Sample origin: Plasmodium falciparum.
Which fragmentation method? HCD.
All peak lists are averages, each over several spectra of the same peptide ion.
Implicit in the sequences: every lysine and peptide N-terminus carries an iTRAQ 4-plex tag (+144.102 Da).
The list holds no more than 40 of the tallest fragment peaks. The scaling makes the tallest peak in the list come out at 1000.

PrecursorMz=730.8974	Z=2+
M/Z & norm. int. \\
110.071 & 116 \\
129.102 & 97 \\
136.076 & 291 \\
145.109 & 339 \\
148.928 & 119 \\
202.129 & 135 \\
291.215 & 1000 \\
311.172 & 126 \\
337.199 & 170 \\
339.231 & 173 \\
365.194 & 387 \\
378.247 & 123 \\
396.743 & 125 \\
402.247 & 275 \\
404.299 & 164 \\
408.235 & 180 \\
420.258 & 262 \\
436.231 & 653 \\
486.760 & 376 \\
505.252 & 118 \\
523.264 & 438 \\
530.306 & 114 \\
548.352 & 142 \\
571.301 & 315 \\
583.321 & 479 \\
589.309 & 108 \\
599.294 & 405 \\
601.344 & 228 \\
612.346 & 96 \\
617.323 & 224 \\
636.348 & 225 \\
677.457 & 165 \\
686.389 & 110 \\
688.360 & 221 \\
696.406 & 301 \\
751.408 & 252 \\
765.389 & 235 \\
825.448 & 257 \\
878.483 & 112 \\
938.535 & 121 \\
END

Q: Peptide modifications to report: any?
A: No modification to report.

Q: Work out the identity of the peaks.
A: 136.076 [immonium Y]; 145.109 [whole tag]; 291.215 [y1]; 402.247 [y2-H2O]; 420.258 [y2]; 505.252 [b3-H2O]; 523.264 [b3]; 583.321 [y3]; 636.348 [b4]; 696.406 [y4]; 765.389 [b5]; 825.448 [y5]; 878.483 [b6]; 938.535 [y6]

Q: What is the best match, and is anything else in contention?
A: YSQIELYEK
Reliability: 99%

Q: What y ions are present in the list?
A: y1, y2, y3, y4, y5 and y6.

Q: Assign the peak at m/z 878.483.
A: Ion: b6. m/z: 878.483. Corresponds to the first 6 residues (YSQIEL), charge 1+.